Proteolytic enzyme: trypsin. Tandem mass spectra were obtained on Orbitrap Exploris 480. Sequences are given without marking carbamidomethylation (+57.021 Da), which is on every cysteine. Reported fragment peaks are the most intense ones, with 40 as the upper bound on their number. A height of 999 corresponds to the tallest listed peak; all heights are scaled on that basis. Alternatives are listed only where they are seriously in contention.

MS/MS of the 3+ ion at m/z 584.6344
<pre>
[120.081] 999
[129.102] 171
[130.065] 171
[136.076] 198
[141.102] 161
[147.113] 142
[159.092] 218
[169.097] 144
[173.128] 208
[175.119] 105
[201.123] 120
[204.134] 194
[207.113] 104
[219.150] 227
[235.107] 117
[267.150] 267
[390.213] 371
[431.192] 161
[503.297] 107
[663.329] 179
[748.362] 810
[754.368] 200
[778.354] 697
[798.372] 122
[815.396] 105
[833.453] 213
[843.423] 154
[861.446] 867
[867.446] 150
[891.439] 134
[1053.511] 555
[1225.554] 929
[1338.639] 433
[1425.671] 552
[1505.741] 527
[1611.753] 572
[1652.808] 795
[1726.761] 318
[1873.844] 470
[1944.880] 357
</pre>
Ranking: {"VFTREDLIDCIWGK": "90%"}
Chemical formula: C79H122N20O23S
Calculated mass: 1750.8712 Da
Precursor error: +5.8 ppm
Bond coverage: 10 of 13
What each peak is: 120.081 is immonium F, 129.102 is y1-H2O, 147.113 is y1, 159.092 is immonium W, 204.134 is y2, 219.150 is a2, 390.213 is y3, 503.297 is y4, 663.329 is y5, 748.362 is b6, 778.354 is y6, 833.453 is a7, 861.446 is b7, 891.439 is y7, 1505.741 is y12, 1652.808 is y13